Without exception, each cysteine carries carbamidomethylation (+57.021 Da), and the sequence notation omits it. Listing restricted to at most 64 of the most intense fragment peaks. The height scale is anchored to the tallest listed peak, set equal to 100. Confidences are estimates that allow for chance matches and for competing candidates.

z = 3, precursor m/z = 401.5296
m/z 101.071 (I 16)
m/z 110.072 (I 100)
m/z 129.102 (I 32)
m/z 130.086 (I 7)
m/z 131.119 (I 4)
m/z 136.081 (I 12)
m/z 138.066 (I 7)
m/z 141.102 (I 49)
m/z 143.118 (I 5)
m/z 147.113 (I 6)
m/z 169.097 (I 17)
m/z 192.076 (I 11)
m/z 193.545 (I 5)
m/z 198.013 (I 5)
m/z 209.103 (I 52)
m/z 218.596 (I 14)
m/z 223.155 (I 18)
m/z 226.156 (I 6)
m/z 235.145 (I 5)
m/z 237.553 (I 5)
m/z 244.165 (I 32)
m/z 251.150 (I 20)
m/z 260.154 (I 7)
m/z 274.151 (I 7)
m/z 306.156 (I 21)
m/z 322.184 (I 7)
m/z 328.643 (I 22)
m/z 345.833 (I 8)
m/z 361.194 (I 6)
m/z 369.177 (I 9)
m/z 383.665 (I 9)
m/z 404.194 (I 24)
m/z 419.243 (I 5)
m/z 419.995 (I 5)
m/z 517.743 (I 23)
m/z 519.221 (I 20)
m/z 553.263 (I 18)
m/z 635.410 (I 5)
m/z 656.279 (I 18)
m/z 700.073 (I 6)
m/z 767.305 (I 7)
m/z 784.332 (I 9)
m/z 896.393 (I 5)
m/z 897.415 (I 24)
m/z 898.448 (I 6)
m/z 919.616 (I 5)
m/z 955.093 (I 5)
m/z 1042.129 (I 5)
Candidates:
- PAHLQHDCPK [0.99]
Molecular formula: C51H79N17O15S
Mass error: +0.6 ppm
Matched intensity: 81%
Bond coverage: 9 of 9
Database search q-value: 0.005
Neutral mass: 1201.567 Da
Peptide ends: one end was not made by the enzyme
Residues whose order the peaks leave open: none
Fragment annotation: [(101.071, "imm(Q)"), (110.072, "imm(H)"), (129.102, "y1-H2O"), (130.086, "y1-NH3"), (141.102, "a2"), (147.113, "y1"), (169.097, "b2"), (209.103, "internal-AH"), (223.155, "internal-HL-CO"), (226.156, "y2-H2O"), (244.165, "y2"), (251.150, "internal-HL"), (274.151, "b5^2+"), (306.156, "b3"), (322.184, "internal-AHL"), (328.643, "y5^2+"), (369.177, "y9^3+"), (383.665, "y6-H2O^2+"), (404.194, "y3"), (419.243, "b4"), (517.743, "y8^2+"), (519.221, "y4"), (553.263, "y9^2+"), (656.279, "y5"), (767.305, "y6-NH3"), (784.332, "y6"), (897.415, "y7")]

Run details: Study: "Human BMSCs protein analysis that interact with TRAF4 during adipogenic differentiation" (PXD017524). The biological source of the sample is Homo sapiens. Recorded for this sample: material: bone marrow mesenchymal stem cells; medium: adipogenic medium; treatment: TRAF4 co-immunoprecipitation; extract: TRAF4 pull-down, SDS-PAGE gel bands. The peptides result from digestion with trypsin. Note that the instrument was Q Exactive.